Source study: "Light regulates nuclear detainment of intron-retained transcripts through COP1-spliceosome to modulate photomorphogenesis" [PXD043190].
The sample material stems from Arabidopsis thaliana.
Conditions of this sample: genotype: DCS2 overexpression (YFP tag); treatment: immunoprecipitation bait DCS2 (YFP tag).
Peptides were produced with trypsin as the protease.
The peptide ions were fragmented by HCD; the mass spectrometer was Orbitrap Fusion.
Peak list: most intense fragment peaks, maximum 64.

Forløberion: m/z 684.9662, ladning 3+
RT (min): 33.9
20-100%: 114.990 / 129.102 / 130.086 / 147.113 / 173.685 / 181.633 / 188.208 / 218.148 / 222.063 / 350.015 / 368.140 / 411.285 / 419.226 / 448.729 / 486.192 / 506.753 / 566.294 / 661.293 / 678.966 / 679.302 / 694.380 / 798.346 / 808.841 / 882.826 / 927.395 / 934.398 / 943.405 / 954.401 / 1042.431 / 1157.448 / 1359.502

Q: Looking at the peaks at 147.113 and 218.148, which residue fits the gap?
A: Spacing 71.035 -> alanine (A), residue mass 71.037.

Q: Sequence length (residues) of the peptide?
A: Residues: 18.

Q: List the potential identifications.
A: APWRGDDEDDSDKFSNAK
How sure: 99%

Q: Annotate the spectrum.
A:
y(1)-H2O: 129.102
y(1)-NH3: 130.086
y(1): 147.113
y(2): 218.148
y(4): 419.226
y(8)++: 448.729
y(5): 566.294
y(17)+++: 661.293
precursor-H2O+++: 678.966
precursor-NH3+++: 679.302
y(6): 694.380
b(7): 798.346
b(14)-H2O++: 808.841
b(8): 927.395
y(16)-NH3++: 934.398
b(9): 1042.431
b(10): 1157.448
b(12): 1359.502